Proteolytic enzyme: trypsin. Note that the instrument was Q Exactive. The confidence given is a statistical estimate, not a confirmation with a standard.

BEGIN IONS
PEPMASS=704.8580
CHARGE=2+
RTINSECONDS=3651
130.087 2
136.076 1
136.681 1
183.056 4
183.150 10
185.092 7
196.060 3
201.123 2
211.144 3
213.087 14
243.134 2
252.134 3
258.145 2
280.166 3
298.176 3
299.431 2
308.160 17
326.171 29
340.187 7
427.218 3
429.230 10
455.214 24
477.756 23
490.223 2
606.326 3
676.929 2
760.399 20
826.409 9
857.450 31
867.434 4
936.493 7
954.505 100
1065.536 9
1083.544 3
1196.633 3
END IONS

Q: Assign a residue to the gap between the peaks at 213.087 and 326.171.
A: It works out to 113.084, which fits leucine or isoleucine (L/I) (residue mass 113.084).

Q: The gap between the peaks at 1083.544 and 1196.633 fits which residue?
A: The residue matching the gap of 113.089 is leucine or isoleucine (L/I), residue mass 113.084.

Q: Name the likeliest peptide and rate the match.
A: DPIEPPGPPTNFK
Estimated probability: 99%
Next best: none found

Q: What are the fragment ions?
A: y1-NH3 at 130.09; internal PI-CO at 183.15; a2 at 185.09; internal PI at 211.14; b2 at 213.09; internal IE at 243.13; internal PPG at 252.13; a3 at 298.18; b3-H2O at 308.16; b3 at 326.17; internal PIE at 340.19; a4 at 427.22; y8²⁺ at 429.23; b4 at 455.21; y9²⁺ at 477.76; y5 at 606.33; y7 at 760.40; y8 at 857.45; y9-H2O at 936.49; y9 at 954.51; y10-H2O at 1065.54; y10 at 1083.54; y11 at 1196.63

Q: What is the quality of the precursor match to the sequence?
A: The calculated m/z equals 704.8590; accordingly, the error equals -1.4 ppm.

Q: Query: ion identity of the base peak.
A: m/z 954.505 represents y9, namely the last 9 residues (PPGPPTNFK), charge 1+.

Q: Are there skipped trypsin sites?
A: None.